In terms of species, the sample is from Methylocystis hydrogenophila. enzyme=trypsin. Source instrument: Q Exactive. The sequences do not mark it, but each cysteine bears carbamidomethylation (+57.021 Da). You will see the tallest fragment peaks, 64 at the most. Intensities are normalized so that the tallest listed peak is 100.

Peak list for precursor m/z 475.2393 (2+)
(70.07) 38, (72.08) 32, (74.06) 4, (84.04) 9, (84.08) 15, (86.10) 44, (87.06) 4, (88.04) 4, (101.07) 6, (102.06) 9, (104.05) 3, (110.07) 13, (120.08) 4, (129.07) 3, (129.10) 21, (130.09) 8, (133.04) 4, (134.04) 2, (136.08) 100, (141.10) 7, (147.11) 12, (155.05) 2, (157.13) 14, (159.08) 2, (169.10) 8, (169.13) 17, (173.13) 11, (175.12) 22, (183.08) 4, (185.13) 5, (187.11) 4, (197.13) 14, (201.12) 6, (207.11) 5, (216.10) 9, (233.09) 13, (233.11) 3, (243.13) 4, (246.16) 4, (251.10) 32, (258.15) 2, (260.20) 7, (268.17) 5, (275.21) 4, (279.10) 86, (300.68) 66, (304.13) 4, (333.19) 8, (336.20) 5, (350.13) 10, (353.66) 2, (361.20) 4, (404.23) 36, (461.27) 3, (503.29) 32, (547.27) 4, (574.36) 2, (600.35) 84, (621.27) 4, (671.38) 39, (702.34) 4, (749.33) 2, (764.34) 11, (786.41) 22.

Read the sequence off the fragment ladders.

Precursor (2+) at m/z 475.2393: neutral mass 948.464 Da.

y ladder (C-terminus first), start = water + proton (19.018):
y1 175.12: +156.10 = R
y2 246.16: +71.04 = A
y3 333.19: +87.03 = S
y4 404.23: +71.04 = A
y5 503.29: +99.06 = V
y6 600.35: +97.06 = P
y7 671.38: +71.03 = A
y8 786.41: +115.03 = D
From the final y ion to the full peptide (MH+): 163.06 = Y

b series, read from the N-terminus, beginning at a proton (1.007):
b2 279.10: +278.09 = perhaps D + Y, or F + M, or M + M(+15.99) (order unknown)
b3 350.13: +71.03 = A

The match is YDAPVASAR (calculated mass 948.466 Da).

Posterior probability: 0.99
Explained peaks: 136.08 (Y immonium), 279.10 (b(2)), 600.35 (y(6)), 300.68 (y(6) 2+), 671.38 (y(7)), 70.07 (P immonium), 404.23 (y(4)), 251.10 (a(2)), 503.29 (y(5)), 72.08 (V immonium), 175.12 (y(1)), 786.41 (y(8)), 169.13 (PV-CO internal), 197.13 (PV internal), 350.13 (b(3)), 169.10 (AP internal), 333.19 (y(3)), 141.10 (AP-CO internal), 268.17 (APV internal), 336.20 (y(7) 2+), 246.16 (y(2)), 88.04 (D immonium), 159.08 (AS internal), 258.15 (VAS internal)